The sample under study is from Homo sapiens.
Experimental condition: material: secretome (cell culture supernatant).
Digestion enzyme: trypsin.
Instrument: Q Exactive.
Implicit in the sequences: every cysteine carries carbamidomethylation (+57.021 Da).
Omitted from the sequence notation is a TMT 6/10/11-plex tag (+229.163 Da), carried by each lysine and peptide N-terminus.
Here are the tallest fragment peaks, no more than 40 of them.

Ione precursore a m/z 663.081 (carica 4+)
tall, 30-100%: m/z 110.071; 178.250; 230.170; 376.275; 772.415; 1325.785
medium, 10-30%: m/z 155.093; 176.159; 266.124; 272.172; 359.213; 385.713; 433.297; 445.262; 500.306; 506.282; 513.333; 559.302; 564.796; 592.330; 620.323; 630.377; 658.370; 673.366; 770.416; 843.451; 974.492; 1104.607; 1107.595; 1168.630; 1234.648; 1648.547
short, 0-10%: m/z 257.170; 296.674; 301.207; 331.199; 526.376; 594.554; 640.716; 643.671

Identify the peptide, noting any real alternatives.
1. NTNVNAMHQVTDSHTPCHK (prob. 99%)

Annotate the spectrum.
110.071 Imm-H, 230.170 whole tag, 376.275 y1, 772.415 b5, 559.302 b3, 843.451 b6, 770.416 y4, 974.492 b7, 513.333 y2, 658.370 b4, 673.366 y3, 630.377 a4, 385.713 y4++, 445.262 b2, 266.124 internal-HQ, 257.170 y2++

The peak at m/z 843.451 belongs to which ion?
m/z 843.451 = b6; the first 6 residues (NTNVNA), charge 1+.